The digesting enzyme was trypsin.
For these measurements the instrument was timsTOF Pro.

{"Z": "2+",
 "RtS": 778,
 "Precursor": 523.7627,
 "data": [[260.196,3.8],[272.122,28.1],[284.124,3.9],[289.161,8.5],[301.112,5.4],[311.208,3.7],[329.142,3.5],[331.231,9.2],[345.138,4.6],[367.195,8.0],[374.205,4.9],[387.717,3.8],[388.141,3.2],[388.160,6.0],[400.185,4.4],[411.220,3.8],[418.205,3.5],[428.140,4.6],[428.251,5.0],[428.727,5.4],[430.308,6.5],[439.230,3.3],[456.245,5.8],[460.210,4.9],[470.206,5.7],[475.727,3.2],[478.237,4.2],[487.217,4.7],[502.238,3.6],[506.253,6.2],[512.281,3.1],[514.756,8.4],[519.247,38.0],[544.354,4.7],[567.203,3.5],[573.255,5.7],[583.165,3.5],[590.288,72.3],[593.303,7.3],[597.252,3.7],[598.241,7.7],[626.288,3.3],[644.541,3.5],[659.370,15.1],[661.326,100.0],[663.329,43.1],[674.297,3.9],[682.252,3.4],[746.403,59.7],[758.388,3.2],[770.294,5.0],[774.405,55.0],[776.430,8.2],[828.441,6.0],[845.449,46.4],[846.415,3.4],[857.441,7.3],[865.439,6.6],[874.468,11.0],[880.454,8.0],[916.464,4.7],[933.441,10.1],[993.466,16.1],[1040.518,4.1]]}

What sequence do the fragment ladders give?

Neutral mass 1045.511 Da (precursor m/z 523.7627, 2+).

y series from the C-terminal end, starting value H2O + H+ (19.018):
y2 260.196: +241.178 = perhaps K + L/I (order unknown)
y3 331.231: +71.035 = A
y4 430.308: +99.077 = V
y5 544.354: +114.046 = N
y6 659.370: +115.016 = D
y7 746.403: +87.033 = S
y8 874.468: +128.065 = Q
Last y -> MH+ (whole peptide): 172.05 = perhaps D + G (order unknown)

b series from the N-terminal end, starting value H+ (1.007):
b ion 301.112: +300.105 = perhaps H + Y, or N + W (order unknown)
b ion 388.141: +87.029 = S

Combined: (172.05 Da)QSDNVA(241.178 Da). These steps give only the mass of each gap.

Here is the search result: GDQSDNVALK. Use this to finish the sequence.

172.05 = GD (calculated 172.048)
241.178 = LK (calculated 241.179)
Its calculated mass is 1045.504 Da, and the precursor gives 1045.511.

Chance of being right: 99%
Identified fragments:
260.20  y2
301.11  b3
331.23  y3
388.14  b4
428.73  y8-H2O²⁺
430.31  y4
514.76  precursor-H2O²⁺
544.35  y5
659.37  y6
746.40  y7
770.29  b8-NH3
857.44  y8-NH3
874.47  y8
Likely interfering peptide: EAALAATENR, charge 2, m/z 523.27; its peaks: b3 272.12, y2 289.16, y3 418.21, b5 456.25, y4 519.25, y5 590.29, y6 661.33, y7 774.41, y8 845.45